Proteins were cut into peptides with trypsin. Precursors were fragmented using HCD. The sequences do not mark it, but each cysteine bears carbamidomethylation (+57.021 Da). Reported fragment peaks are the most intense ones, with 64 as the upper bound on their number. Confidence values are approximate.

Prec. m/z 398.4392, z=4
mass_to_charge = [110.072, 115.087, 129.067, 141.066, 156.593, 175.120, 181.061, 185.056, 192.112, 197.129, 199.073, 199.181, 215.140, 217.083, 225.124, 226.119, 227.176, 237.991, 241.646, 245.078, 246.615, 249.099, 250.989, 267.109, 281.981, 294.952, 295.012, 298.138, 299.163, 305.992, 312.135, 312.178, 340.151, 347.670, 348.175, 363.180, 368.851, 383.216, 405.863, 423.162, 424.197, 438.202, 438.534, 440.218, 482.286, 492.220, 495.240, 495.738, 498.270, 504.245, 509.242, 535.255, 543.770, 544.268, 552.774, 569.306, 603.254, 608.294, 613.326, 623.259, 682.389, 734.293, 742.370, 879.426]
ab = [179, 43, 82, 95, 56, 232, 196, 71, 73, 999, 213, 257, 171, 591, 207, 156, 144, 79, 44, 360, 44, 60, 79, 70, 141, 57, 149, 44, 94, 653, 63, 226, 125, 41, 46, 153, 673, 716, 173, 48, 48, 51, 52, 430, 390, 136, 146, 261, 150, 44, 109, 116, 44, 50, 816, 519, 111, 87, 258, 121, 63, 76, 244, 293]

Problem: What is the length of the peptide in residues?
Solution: 13 residues.

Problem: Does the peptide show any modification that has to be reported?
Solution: No modifications to list.

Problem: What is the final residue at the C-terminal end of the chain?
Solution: The residue is arginine (R).

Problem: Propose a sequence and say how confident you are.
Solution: ELDEPQHEMVAHR - 0.99

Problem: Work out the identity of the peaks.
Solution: y9++ 552.774, y3 383.216, y9+++ 368.851, internal-DE-CO 217.083, y7++ 440.218, y4 482.286, internal-DE 245.078, y7 879.426, y8-NH3++ 495.738, y5 613.326, y6 742.370, y1 175.120, y2 312.178, b2-H2O 225.124, imm. H 110.072, a2 215.140, internal-PQ 226.119, internal-PQH 363.180, y8-H2O++ 495.240, internal-EPQH 492.220, b3-H2O 340.151, internal-PQHEM 623.259, y10-H2O++ 608.294, y3++ 192.112, internal-HE 267.109, internal-HE-H2O 249.099, y2++ 156.593, y9-H2O++ 13C 544.268, y4++ 241.646, y9-H2O++ 543.770, y8++ 504.245

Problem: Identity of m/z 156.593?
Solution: m/z 156.593 is labelled y2++, which refers to the last 2 residues (HR), charge 2+.